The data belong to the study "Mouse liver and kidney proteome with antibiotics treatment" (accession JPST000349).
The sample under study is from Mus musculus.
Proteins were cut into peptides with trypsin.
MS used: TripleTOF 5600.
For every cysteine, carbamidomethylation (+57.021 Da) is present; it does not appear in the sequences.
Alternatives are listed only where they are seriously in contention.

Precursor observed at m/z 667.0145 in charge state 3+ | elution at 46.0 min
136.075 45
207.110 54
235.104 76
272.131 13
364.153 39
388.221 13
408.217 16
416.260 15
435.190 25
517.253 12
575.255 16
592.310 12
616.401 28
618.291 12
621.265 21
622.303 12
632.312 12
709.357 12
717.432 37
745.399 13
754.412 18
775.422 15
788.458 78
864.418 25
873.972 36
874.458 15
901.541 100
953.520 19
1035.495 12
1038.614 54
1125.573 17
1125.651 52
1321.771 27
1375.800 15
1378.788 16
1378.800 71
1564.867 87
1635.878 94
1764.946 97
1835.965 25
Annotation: {"y3": 416.26, "y6": 717.43, "y7": 788.46, "y8": 901.54, "y9": 1038.61, "y10": 1125.65, "y12": 1321.77, "y13": 1378.79, "y14^2": 754.41, "y15": 1564.87, "y16": 1635.88, "y17": 1764.95, "y18": 1835.97, "b2": 235.10, "b3": 364.15, "b4": 435.19, "b6": 621.27, "y14-H2O^2": 745.40, "y17-H2O^2": 873.97, "y17-NH3^2": 874.46, "a2": 207.11, "Imm-Y": 136.08}
Ranking: {"YAEAGEGPVSHLATTVLQR": "confident"}
Modified residues: none | Chemical formula: C87H139N25O29 | Theoretical neutral mass: 1998.0171 Da | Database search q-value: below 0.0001 | Protein match: Microsomal triglyceride transfer protein large subunit (Mttp, O08601) | Organism: Mus musculus | Order not shown by the fragments: P8-V9, T14-V16, L17-R19